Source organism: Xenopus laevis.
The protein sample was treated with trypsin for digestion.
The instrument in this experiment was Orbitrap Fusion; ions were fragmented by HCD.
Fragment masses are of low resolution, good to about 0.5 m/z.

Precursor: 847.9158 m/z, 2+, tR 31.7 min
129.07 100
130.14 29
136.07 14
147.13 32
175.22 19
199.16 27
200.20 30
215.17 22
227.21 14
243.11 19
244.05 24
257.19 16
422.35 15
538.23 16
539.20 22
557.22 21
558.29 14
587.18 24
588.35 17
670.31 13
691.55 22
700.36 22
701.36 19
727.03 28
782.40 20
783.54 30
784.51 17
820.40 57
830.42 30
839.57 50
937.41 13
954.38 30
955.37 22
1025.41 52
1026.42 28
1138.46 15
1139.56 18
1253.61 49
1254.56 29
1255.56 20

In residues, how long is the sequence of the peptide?
16 residues.

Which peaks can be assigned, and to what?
{"147.13": "y1 +K", "422.35": "y3 +FQ", "782.40": "y7", "954.38": "y9 +GD", "1025.41": "y10 +A", "1138.46": "y11 +I", "1253.61": "y12 +D", "691.55": "y13++ +K", "727.03": "y14++ +A", "783.54": "y15++ +L", "243.11": "b2 +EL", "557.22": "b5 +AKD", "670.31": "b6 +I", "129.07": "y1-H2O", "257.19": "y2-H2O", "937.41": "y9-NH3", "539.20": "b5-H2O", "215.17": "a2", "955.37": "y9 iso1", "1026.42": "y10 iso1", "1254.56": "y12 iso1"}

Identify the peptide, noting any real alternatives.
ELAKDIAGDTSGDFQK (99%)

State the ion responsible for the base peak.
It is y1-H2O at m/z 129.07: the last residue (K), charge 1+ after loss of water.

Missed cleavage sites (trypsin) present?
Yes: after K4 (1 in all).

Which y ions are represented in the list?
y1, y3, y7, y9, y10, y11, y12, y13, y14 and y15.

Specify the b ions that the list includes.
b2, b5 and b6.